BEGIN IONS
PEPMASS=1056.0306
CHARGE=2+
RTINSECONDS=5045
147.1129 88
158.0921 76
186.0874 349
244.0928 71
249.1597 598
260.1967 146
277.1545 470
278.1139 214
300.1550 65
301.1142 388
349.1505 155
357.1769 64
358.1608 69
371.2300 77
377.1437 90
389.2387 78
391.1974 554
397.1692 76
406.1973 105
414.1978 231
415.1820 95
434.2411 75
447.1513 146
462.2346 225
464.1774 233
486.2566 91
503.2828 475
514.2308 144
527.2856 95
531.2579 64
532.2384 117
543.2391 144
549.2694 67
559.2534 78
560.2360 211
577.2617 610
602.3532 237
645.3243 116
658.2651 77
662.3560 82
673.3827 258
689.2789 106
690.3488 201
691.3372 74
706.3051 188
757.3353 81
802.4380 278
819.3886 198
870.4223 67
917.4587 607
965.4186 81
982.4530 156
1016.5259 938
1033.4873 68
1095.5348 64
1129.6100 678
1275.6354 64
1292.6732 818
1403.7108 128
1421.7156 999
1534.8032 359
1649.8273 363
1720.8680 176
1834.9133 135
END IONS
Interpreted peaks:
147.1129  y1
260.1967  y2
389.2387  y3
503.2828  y4
602.3532  y5
673.3827  y6
802.4380  y7
917.4587  y8
1016.5259  y9
1129.6100  y10
1292.6732  y11
1421.7156  y12
1534.8032  y13
1649.8273  y14
1720.8680  y15
1834.9133  y16
277.1545  b2
391.1974  b3
462.2346  b4
577.2617  b5
690.3488  b6
819.3886  b7
982.4530  b8
1095.5348  b9
371.2300  y3-H2O
486.2566  y4-NH3
1275.6354  y11-NH3
1403.7108  y12-H2O
559.2534  b5-H2O
560.2360  b5-NH3
965.4186  b8-NH3
249.1597  a2
434.2411  a4
549.2694  a5
158.0921  internal NA-CO
186.0874  internal NA
244.0928  internal NE
278.1139  internal YN
300.1550  internal ADI
301.1142  internal NAD
349.1505  internal YNA
357.1769  internal NEI
358.1608  internal DIE
406.1973  internal IEY
414.1978  internal NADI
415.1820  internal VDEA
464.1774  internal YNAD
Call: LYNADIEYIVDEAVNEIK - 99%
PTMs: none | Formula: C95H147N21O33 | Calculated mass: 2110.0470 Da | Precursor mass error: -0.2 ppm | Explained intensity: 88% | Bonds covered: 16 of 17 | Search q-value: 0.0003 | From protein: MICOS complex subunit MIC60 (PSYICH_LOCUS14393, A0A9P0D8Y2) | Species: Psylliodes chrysocephalus | Precursor neutral mass: 2110.047 Da

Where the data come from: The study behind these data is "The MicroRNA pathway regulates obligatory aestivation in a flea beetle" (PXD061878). The sample originates from Psylliodes chrysocephalus. Experimental condition: material: whole body, adult females (pool of 4). Digested with trypsin. The spectra come from Q Exactive, and fragmentation was by HCD.